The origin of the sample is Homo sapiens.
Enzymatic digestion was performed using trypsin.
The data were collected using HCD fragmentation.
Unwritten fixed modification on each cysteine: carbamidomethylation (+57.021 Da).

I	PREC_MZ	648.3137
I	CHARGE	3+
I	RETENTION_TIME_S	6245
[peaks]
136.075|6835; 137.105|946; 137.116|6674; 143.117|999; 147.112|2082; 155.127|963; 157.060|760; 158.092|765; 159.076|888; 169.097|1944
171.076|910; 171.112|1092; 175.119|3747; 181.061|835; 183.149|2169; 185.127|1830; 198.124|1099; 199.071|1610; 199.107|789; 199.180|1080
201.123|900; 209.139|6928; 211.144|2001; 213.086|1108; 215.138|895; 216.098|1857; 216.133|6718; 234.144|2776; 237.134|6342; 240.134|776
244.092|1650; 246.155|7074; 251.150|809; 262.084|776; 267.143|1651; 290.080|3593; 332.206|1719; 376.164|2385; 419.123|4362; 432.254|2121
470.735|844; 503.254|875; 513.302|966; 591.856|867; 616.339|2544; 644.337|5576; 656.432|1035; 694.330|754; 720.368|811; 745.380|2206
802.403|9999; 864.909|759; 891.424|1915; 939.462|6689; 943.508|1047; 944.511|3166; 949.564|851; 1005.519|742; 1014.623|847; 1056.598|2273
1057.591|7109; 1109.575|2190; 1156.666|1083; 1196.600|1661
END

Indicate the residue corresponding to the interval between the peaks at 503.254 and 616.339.
It works out to 113.085, which fits leucine or isoleucine (L/I) (residue mass 113.084).

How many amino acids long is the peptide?
17 amino acid residues.

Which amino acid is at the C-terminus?
That is arginine (R).

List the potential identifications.
SKCEELSGLHGQ(deam)LQEAR (99%)

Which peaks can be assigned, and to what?
y1-NH3+ 158.092, y1+ 175.119, b2-H2O+ 198.124, b2-NH3+ 199.107, b2+ 216.133, y2+ 246.155, b3+ 376.164, internal-CEE 419.123, y4+ 503.254, y5+ 616.339, y6+ 745.380, y7+ 802.403, y8+ 939.462, y10+ 1109.575, y11+ 1196.600

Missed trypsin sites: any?
The peptide has 1, after K2.

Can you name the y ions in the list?
y1, y2, y4, y5, y6, y7, y8, y10 and y11.